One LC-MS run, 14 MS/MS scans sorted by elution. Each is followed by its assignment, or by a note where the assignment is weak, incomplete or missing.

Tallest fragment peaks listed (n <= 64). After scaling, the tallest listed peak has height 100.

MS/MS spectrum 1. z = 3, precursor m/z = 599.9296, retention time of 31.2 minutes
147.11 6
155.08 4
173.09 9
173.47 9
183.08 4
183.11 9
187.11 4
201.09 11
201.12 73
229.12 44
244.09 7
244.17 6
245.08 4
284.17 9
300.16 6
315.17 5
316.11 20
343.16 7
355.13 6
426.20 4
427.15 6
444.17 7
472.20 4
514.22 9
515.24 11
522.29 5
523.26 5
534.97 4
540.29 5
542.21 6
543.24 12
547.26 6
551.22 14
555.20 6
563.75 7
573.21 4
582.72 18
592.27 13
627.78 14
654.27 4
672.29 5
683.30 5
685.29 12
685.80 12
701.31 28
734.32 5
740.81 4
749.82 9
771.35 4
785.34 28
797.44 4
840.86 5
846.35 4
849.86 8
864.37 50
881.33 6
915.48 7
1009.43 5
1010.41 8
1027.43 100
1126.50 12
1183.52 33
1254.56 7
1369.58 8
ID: VEAEDAGVYYC[Carboxymethyl]QQHK (secure)
Measured neutral mass: 1796.767 Da
Order taken from the database: none
Fragment assignments: y1 147.11, y2 284.17, y4 540.29, y5 701.31, y6 864.37, y7 1027.43, y7++ 514.22, y8 1126.50, y8++ 563.75, y9 1183.52, y9++ 592.27, y10 1254.56, y10++ 627.78, y11 1369.58, y11++ 685.29, y12++ 749.82, y13++ 785.34, y14++ 849.86, b2 229.12, b3 300.16, b7 672.29, b8 771.35, y4-NH3 523.26, y7-NH3 1010.41, y12-H2O++ 740.81, y14-H2O++ 840.86, b7-H2O 654.27, a2 201.12, int. EA-CO 173.09, int. EA-H2O 183.08, int. EA 201.09, int. DAG 244.09, int. ED 245.08, int. AED 316.11, int. DAGV 343.16, y11++ M+1 685.80

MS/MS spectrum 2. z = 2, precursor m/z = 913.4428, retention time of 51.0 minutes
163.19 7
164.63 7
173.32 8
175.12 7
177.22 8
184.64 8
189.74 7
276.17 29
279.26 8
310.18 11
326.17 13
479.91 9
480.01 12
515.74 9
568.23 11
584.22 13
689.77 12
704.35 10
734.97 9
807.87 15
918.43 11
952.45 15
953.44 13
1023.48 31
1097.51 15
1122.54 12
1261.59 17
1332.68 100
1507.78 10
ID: GC[Carboxymethyl]FKPIVAGDQNVEYK (probable)
Measured neutral mass: 1824.871 Da
Order taken from the database: G1-K4, P5-I6, G9-E14, Y15-K16
Fragment assignments: y2 310.18, y8 952.45, y9 1023.48, y10 1122.54, y12 1332.68, b6 704.35, int. FK 276.17

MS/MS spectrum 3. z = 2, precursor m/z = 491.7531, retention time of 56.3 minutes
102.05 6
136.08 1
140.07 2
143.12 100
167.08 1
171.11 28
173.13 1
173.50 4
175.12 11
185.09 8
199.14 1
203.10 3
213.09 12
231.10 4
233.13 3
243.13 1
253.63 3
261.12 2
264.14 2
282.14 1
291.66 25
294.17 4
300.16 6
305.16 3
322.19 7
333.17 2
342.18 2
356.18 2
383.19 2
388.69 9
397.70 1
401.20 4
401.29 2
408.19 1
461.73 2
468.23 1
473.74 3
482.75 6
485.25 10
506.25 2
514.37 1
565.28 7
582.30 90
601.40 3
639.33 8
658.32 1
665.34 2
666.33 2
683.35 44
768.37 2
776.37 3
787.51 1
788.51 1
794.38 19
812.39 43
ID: GLETPYFR (secure)
Measured neutral mass: 981.492 Da
Order taken from the database: G1-L2
Fragment assignments: y1 175.12, y2 322.19, y3 485.25, y4 582.30, y4++ 291.66, y5 683.35, y5++ 342.18, y6 812.39, b2 171.11, b3 300.16, b4 401.20, y2-NH3 305.16, y3-NH3 468.23, y4-NH3 565.28, y5-H2O 665.34, y5-NH3 666.33, y5-H2O++ 333.17, y6-H2O 794.38, y6-H2O++ 397.70, b3-H2O 282.14, b4-H2O 383.19, a2 143.12, prec-H2O++ 482.75, int. ET-CO 203.10, int. ET-H2O 213.09, int. ET 231.10, int. PY-CO 233.13, int. LE 243.13, int. PY 261.12, int. PYF 408.19, imm(E) 102.05, imm(Y) 136.08

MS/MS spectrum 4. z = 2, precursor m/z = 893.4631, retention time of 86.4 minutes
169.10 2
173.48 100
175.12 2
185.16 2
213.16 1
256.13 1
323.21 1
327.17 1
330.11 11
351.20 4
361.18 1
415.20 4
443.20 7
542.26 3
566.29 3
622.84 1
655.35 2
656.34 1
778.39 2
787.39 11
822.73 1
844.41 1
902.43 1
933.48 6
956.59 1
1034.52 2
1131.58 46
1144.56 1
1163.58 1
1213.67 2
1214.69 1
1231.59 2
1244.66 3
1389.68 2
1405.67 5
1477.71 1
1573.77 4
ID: VIPAC[Carboxymethyl]LPTPNYVVADR (secure)
Measured neutral mass: 1784.912 Da
Order taken from the database: V1-I2, P3-A4, P9-V13, A14-D15
Fragment assignments: y1 175.12, y3 361.18, y8 933.48, y9 1034.52, y10 1131.58, y10++ 566.29, y11 1244.66, y11++ 622.84, y12 1405.67, y14 1573.77, y14++ 787.39, b2 213.16, b5 542.26, b6 655.35, y14-H2O++ 778.39, a2 185.16, int. PAC[Carboxymethyl] 330.11, int. IPAC[Carboxymethyl] 443.20

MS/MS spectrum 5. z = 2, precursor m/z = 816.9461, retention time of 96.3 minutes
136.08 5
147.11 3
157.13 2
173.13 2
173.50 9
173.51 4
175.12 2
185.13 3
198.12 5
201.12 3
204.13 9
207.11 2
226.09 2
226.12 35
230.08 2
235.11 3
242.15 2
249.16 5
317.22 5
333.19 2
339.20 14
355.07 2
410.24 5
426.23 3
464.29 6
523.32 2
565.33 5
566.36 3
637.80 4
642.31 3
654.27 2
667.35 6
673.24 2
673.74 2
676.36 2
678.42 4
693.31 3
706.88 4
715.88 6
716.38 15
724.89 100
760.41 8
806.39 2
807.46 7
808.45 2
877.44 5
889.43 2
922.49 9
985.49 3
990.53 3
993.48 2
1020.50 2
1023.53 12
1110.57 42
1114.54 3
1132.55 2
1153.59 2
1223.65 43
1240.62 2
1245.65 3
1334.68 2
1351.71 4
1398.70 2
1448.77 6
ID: IAPQLSTDELTFLGK (secure)
Measured neutral mass: 1631.878 Da
Order taken from the database: none
Fragment assignments: y1 147.11, y2 204.13, y3 317.22, y4 464.29, y5 565.33, y6 678.42, y7 807.46, y8 922.49, y9 1023.53, y10 1110.57, y11 1223.65, y12 1351.71, y12++ 676.36, y13 1448.77, y13++ 724.89, y14++ 760.41, b2 185.13, b4 410.24, b5 523.32, y12-NH3 1334.68, y12-H2O++ 667.35, y13-H2O++ 715.88, y13-NH3++ 716.38, a2 157.13, int. LS-CO 173.13, int. PQ-CO 198.12, int. LS 201.12, int. PQ 226.12, int. QL 242.15, int. PQL 339.20, int. PQLS 426.23, int. PQLSTD 642.31

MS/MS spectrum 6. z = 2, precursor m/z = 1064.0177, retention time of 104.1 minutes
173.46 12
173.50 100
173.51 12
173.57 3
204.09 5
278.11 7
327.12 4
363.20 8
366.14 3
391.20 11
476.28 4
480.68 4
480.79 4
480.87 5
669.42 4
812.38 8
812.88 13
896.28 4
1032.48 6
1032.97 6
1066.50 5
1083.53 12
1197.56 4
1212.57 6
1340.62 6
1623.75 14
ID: GGYILPWQEPAQNTYFSR (probable)
Measured neutral mass: 2126.021 Da
Order taken from the database: G1-Y3, P6-W7, P10-R18
Fragment assignments: y9 1083.53, y10 1212.57, y11 1340.62, y13 1623.75, y13++ 812.38, b3 278.11, b4 391.20, y9-NH3 1066.50, a4 363.20, y13++ M+1 812.88

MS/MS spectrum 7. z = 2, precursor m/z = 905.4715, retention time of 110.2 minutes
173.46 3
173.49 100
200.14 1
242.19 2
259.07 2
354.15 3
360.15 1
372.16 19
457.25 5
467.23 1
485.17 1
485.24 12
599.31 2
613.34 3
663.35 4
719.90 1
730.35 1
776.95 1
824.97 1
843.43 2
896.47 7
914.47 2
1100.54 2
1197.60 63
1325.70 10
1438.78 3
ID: C[Carboxymethyl]PLLKPWALTFSYGR (secure)
Measured neutral mass: 1808.928 Da
Order taken from the database: T10-R15
Fragment assignments: y6 730.35, y7 843.43, y8 914.47, y9 1100.54, y10 1197.60, y10++ 599.31, y11 1325.70, y11++ 663.35, y12 1438.78, y14++ 824.97, b2 259.07, b3 372.16, b4 485.24, b5 613.34, b7 896.47, b3-H2O 354.15, b4-H2O 467.23, a4 457.25, int. LK 242.19

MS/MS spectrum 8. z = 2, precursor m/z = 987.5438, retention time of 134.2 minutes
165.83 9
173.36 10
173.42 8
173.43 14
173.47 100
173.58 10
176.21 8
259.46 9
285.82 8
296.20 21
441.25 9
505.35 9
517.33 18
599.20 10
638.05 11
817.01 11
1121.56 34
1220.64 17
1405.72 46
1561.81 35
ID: ITVVGVGQVGMAC[Carboxymethyl]AISILGK (probable)
Measured neutral mass: 1973.073 Da
Order taken from the database: I1-V4, G5-V6, G7-Q8, G10-I15, S16-K20
Fragment assignments: y5 517.33, y11 1121.56, y12 1220.64, y14 1405.72, y16 1561.81, b3-H2O 296.20

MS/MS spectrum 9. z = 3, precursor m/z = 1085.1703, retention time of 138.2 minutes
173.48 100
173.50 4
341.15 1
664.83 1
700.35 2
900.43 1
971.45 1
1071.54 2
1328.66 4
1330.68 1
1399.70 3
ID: ETQYVDDDFPTDFPAIAPFLADIDTSHGR (uncertain)
Measured neutral mass: 3252.489 Da
Fragment assignments: y8 900.43, y9 971.45, y12 1328.66, y12++ 664.83, y13 1399.70, y13++ 700.35, b3-H2O 341.15

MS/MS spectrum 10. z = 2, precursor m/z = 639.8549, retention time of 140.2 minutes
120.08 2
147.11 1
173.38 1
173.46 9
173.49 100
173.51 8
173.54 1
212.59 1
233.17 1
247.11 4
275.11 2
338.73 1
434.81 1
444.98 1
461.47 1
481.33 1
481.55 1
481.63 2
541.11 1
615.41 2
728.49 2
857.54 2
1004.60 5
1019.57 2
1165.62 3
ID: IC[Carboxymethyl]FELLELLK (probable)
Source protein: Splicing factor 3B subunit 1 (SF3B1, A0A8D0RX55)
Location: 1058-1067
Measured neutral mass: 1277.695 Da
Order taken from the database: L6-L9
Fragment assignments: y1 147.11, y5 615.41, y6 728.49, y7 857.54, y8 1004.60, y9 1165.62, b2 275.11, a2 247.11, imm(F) 120.08

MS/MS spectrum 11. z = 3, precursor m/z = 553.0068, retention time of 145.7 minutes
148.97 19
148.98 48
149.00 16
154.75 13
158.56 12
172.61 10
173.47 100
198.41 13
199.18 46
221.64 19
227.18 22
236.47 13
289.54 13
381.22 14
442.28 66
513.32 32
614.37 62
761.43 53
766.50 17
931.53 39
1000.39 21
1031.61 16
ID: LLLSTVVGLFTAPGLR (probable)
Measured neutral mass: 1655.999 Da
Order taken from the database: L3-V7, G8-L9, P13-R16
Fragment assignments: y4 442.28, y4++ 221.64, y5 513.32, y6 614.37, y7 761.43, y7++ 381.22, y9 931.53, b2 227.18, a2 199.18

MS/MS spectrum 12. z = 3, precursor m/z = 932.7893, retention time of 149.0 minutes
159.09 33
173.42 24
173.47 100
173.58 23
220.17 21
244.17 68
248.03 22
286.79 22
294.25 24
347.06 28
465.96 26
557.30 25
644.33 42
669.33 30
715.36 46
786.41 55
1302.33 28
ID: VNC[Carboxymethyl]ISPGNIWTPLWEELAASTPDPK (uncertain)
Measured neutral mass: 2795.346 Da
Fragment assignments: y2 244.17, y5 557.30, y6 644.33, y7 715.36, y8 786.41, imm(W) 159.09

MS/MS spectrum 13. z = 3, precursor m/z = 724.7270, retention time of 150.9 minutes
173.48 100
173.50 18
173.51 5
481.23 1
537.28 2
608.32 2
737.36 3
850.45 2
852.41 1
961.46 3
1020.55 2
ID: EQLLEALQNLGLLEAGSFAR (probable)
Source protein: U8 snoRNA-decapping enzyme (A0A480UGB7)
Location: 169-188
Measured neutral mass: 2171.159 Da
Order taken from the database: E1-L10, G11-L13, G16-R20
Fragment assignments: y5 537.28, y6 608.32, y7 737.36, y10 1020.55

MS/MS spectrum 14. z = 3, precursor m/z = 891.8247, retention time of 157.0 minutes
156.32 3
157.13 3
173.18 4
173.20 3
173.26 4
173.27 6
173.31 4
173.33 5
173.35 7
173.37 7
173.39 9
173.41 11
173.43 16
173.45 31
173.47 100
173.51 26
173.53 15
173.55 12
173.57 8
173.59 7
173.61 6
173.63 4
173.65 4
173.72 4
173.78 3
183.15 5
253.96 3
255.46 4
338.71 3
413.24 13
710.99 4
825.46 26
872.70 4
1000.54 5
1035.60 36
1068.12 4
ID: GPDSAPFLLGLLTNELPLPGPASAVAR (uncertain)
Measured neutral mass: 2672.452 Da
Fragment assignments: y9 825.46, y9++ 413.24, y11 1035.60

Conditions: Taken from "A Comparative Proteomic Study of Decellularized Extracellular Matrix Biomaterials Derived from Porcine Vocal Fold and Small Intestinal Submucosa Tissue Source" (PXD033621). Sample origin: Sus scrofa. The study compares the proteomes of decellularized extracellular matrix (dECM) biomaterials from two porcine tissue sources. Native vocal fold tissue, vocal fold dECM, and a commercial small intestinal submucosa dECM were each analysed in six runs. Sample details: material: vocal fold; treatment: native (not decellularized). Proteolysis was carried out with trypsin. Run on Orbitrap Fusion.